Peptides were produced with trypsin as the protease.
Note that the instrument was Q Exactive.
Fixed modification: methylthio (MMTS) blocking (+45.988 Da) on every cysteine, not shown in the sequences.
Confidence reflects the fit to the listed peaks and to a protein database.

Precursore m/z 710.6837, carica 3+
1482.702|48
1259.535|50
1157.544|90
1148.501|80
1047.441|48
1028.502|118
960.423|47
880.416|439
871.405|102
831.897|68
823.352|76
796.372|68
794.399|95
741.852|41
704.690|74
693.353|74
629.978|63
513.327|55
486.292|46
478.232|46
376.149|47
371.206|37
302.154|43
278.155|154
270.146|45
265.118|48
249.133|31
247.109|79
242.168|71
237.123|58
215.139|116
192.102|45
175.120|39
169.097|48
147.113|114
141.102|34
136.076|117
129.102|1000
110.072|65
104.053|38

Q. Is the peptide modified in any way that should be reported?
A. No modification to report.

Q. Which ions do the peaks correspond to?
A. 147.11 = y1 +K | 278.16 = y2 +M | 478.23 = y4 +AE | 823.35 = y7 +TED | 960.42 = y8 +H | 1047.44 = y9 +S | 1148.50 = y10 +T | 796.37 = y14^2 | 831.90 = y15^2 +A | 880.42 = y16^2 +P | 629.98 = y17^3 +K | 371.21 = b7^2 | 129.10 = y1-H2O | 1259.54 = y11-NH3 | 871.41 = y16-H2O^2 | 215.14 = a2 | 704.69 = prec-H2O^3 | 141.10 = internal-PA-CO | 169.10 = internal-PA | 270.15 = internal-PAT | 104.05 = imm. M | 110.07 = imm. H

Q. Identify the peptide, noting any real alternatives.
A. ELKPATTLQTSHTEDAEMK
Reliability: very high, 99%
Other possibilities: nothing close